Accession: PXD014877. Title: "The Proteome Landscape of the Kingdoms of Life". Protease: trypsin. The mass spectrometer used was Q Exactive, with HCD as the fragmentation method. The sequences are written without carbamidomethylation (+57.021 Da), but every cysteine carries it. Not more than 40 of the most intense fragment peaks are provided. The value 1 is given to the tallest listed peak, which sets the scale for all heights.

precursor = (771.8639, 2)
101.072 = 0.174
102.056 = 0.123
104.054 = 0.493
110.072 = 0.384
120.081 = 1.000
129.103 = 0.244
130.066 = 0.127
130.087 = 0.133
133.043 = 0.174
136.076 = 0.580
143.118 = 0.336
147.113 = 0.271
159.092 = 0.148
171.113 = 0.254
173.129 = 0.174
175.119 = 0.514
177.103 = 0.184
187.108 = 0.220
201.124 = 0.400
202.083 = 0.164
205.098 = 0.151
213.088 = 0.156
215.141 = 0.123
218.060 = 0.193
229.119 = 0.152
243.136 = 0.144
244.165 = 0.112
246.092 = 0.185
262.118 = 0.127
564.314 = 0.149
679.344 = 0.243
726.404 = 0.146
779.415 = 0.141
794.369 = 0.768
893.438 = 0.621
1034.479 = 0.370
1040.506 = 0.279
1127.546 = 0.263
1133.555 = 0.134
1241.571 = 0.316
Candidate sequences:
1. GIMNSFVN[Deamidated]DIFER	very strong, 99%
Mods: deamidation on N8; Formula: C68H103N17O22S; Share of listed intensity explained: 58%; Bond coverage: 9 of 12; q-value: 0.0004; Neutral mass: 1541.713 Da; Residues whose order the peaks leave open: G1-I2, I10-E12
Peak identities: imm. E at 102.056, imm. M at 104.054, imm. F at 120.081, a2 at 143.118, b2 at 171.113, y1 at 175.119, internal DI-CO at 201.124, internal NS at 202.083, internal DI at 229.119, internal MN at 246.092, y4 at 564.314, y5 at 679.344, y6 at 794.369, y7 at 893.438, y8 at 1040.506, y9 at 1127.546, y10 at 1241.571